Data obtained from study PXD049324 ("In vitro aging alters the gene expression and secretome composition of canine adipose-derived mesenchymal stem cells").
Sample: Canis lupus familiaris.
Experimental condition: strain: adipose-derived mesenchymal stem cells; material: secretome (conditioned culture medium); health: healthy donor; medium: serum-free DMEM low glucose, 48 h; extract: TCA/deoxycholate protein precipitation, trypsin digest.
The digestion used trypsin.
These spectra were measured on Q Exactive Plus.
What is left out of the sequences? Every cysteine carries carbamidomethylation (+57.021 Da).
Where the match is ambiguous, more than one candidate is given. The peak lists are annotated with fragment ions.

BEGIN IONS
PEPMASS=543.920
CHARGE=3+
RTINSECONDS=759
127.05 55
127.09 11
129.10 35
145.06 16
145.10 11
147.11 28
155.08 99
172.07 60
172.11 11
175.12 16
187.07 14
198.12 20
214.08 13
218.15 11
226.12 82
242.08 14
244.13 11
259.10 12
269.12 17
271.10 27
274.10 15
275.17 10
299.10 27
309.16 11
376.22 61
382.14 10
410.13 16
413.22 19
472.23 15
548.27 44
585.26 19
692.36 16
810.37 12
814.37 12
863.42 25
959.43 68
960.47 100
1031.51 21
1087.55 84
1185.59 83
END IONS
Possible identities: unknown